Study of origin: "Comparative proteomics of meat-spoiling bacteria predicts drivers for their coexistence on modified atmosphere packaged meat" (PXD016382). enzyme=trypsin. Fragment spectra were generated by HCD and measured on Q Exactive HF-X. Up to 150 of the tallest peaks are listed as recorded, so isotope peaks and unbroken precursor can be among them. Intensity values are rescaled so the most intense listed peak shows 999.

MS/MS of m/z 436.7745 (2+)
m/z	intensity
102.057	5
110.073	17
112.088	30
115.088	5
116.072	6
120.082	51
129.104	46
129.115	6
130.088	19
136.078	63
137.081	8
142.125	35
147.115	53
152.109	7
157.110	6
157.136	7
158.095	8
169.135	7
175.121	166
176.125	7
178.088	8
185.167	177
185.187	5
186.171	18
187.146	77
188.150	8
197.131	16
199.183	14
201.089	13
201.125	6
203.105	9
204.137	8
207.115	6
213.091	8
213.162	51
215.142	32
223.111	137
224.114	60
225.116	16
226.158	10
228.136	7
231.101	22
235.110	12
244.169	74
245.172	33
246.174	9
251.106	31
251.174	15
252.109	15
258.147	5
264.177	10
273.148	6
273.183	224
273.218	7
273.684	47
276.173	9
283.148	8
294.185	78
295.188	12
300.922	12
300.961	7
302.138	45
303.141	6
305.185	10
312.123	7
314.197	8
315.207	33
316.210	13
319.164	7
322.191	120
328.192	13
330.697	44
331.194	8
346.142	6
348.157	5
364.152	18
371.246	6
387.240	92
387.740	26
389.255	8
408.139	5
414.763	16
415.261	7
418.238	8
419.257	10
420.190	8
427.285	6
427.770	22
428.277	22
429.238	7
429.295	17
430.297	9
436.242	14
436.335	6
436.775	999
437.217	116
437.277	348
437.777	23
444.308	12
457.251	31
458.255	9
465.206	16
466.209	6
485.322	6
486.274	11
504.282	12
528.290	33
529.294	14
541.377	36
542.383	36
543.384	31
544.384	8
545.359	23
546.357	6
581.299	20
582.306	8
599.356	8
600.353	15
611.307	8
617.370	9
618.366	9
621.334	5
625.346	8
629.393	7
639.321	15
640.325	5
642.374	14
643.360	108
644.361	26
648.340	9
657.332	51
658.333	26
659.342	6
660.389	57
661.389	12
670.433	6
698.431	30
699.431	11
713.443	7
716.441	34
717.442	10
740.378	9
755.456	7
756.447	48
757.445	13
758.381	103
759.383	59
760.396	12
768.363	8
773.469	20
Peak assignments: immonium R-NH3 = 112.088, immonium R = 129.115, y1-H2O = 157.110, y1-NH3 = 158.095, y1 = 175.121, y1 13C = 176.125, a2 = 185.167, a2 13C = 186.171, b2 = 213.162, y4-H2O^2 = 264.177, y4^2 = 273.183, y4^2 13C = 273.684, y2-NH3 = 314.197, b3 = 328.192, y5^2 = 330.697, int(TIR) = 371.246, y6^2 = 387.240, y6^2 13C = 387.740, y3-NH3 = 427.285, prec-H2O^2 = 427.770, b4 = 429.238, prec^2 = 436.775, prec^2 13C = 437.277, prec^2 13C2 = 437.777, y3 = 444.308, int(DTIR) = 486.274, y4 = 545.359, y5-H2O = 642.374, y5-NH3 = 643.360, y5-NH3 13C = 644.361, y5 = 660.389, y5 13C = 661.389, a6 = 670.433, b6 = 698.431, b6 13C = 699.431, y6-H2O = 755.456, y6-NH3 = 756.447, y6-NH3 13C = 757.445, y6 = 773.469
Assignment: VLDTIRR
Estimated confidence: 0.95
Elemental formula: C37H69N13O11 | Monoisotopic mass: 871.5240 Da | Error: +12.0 ppm | Share of listed intensity explained: 54% | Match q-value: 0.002 | Protein: Large ribosomal subunit protein uL22 (rplV, A0AB35G097) | Residues: 25-31 | Taxon: Leuconostoc gelidum | Precursor neutral mass: 871.534 Da | Order taken from the database: I5-R6